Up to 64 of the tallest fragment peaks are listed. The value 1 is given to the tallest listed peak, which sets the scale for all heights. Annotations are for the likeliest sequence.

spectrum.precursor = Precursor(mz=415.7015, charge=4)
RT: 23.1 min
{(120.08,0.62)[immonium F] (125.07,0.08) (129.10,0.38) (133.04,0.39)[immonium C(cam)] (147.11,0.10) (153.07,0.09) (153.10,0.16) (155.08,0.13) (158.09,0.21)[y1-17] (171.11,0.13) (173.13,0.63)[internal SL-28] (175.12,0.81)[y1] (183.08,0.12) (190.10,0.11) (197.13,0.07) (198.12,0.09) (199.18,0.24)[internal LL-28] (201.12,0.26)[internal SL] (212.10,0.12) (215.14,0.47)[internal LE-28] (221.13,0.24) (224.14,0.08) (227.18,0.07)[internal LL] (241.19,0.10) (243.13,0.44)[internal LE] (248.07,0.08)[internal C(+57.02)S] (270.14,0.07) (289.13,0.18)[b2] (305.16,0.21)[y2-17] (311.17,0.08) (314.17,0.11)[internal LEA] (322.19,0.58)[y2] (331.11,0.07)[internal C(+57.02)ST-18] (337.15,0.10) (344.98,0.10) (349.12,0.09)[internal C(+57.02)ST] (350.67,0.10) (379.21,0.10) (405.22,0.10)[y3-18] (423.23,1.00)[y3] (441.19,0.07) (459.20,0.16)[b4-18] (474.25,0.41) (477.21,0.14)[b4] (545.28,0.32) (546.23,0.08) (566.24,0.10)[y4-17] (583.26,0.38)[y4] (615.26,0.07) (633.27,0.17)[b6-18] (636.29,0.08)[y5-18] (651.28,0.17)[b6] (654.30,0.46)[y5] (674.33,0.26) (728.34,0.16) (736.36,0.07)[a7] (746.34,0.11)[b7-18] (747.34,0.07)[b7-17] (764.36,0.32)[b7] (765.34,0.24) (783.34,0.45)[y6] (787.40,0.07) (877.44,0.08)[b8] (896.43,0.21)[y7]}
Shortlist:
#1 KC(+57.02)STSSLLEAC(+57.02)TFR (firm)
Modifications: carbamidomethylation on C2 and carbamidomethylation on C11
Elemental formula: C68H114N20O24S2
Calculated monoisotopic mass: 1658.7756 Da
Matched intensity: 69%
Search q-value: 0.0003
Precursor neutral mass: 1658.777 Da
Order taken from the database: K1-C2, S3-T4

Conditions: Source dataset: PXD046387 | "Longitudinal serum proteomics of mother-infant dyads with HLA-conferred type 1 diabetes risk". This one is from Homo sapiens. The peptides result from digestion with trypsin. How were the spectra acquired? On Q Exactive HF, using HCD.